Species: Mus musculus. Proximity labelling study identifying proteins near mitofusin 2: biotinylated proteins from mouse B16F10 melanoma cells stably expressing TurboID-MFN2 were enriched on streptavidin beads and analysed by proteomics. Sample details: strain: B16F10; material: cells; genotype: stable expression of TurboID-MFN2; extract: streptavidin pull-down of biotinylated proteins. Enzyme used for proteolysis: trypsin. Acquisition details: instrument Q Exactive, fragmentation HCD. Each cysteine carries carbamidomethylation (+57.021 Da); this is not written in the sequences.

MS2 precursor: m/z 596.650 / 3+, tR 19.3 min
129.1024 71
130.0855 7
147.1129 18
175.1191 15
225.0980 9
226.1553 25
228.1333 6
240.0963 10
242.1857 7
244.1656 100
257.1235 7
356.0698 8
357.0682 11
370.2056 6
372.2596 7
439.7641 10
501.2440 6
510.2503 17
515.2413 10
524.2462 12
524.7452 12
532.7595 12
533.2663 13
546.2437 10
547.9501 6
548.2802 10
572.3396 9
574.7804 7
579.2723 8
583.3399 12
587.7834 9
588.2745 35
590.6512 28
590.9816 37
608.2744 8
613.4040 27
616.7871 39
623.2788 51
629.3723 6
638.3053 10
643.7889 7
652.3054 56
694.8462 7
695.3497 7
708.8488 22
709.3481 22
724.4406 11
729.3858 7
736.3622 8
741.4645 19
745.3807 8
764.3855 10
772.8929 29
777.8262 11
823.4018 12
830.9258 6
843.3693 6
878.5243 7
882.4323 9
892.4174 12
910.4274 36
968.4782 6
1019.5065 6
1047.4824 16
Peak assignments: 129.1024 is y1-H2O+; 130.0855 is y1-NH3+; 147.1129 is y1+; 225.0980 is internal-SH; 226.1553 is y2-H2O+; 242.1857 is internal-LK; 244.1656 is y2+; 257.1235 is internal-QGA; 370.2056 is internal-QGAL; 372.2596 is y3+; 439.7641 is y8++; 515.2413 is b9-H2O++; 524.2462 is b9++; 524.7452 is b9++ iso1; 579.2723 is b10-H2O++; 583.3399 is y11++; 588.2745 is b10++; 590.6512 is precursor-H2O+++; 590.9816 is precursor-NH3+++; 608.2744 is b11-NH3++; 613.4040 is y6+; 616.7871 is b11++; 623.2788 is b5+; 643.7889 is b12-NH3++; 652.3054 is b12++; 708.8488 is b13++; 709.3481 is b13++ iso1; 724.4406 is y7-NH3+; 736.3622 is b6+; 741.4645 is y7+; 764.3855 is b14-NH3++; 772.8929 is b14++; 823.4018 is b7+; 878.5243 is y8+; 882.4323 is a8+; 892.4174 is b8-H2O+; 910.4274 is b8+; 1047.4824 is b9+
Sequences that fit:
- RTYSDISSHQGALKPK [99%]
Elemental formula: C77H126N24O25; Calculated monoisotopic mass: 1786.9326 Da; Cleavages seen: 11 of 15; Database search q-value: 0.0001; Protein: RNA exonuclease 4 (Rexo4, Q6PAQ4); Observed mass: 1786.928 Da